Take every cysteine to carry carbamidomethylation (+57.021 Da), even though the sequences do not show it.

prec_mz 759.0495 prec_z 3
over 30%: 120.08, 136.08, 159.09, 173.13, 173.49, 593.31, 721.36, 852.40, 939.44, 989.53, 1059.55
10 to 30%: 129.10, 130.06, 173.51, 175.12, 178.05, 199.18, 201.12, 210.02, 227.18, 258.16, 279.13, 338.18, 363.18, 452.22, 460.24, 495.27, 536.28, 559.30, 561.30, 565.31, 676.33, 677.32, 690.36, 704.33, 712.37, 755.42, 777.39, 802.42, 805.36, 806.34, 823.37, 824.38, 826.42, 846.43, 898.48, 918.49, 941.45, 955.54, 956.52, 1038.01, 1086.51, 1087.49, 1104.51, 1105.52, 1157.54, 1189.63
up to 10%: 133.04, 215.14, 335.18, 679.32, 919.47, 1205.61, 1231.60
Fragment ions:
y1: 175.12
y2: 338.18
y4: 536.28
y5: 593.31
y6: 721.36
y7: 852.40
y8: 939.44
y9: 1086.51
y10: 1157.54
y19++: 1038.01
b2: 201.12
b10: 955.54
b12: 1189.63
b14++: 712.37
y6-NH3: 704.33
a2: 173.13
internal PGAH: 363.18
internal PGAHPV: 559.30
imm. F: 120.08
imm. Y: 136.08
Ranked matches:
1. TVPGAHPVPVYAFSMQGPTYR, probability 0.99
Mass error: +0.5 ppm | Explained intensity: 45% | Cleavages seen: 11 of 20 | Source protein: Protein PML (Pml, Q60953) | Residues: 455-475 | Stretches of unproven order: T1-V2, P3-V10, P18-T19

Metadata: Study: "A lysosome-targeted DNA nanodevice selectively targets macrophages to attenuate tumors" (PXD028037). organism=Mus musculus. Cells lysed in 4% sodium deoxycholate, reduced with DTT, alkylated with iodoacetamide, trypsin digested overnight, SDC removed by TFA precipitation, desalted on Oasis HLB µElution plate; LC-MS/MS on Orbitrap Fusion Lumos. The protease here was trypsin. Spectra were recorded on Orbitrap Fusion Lumos using HCD fragmentation.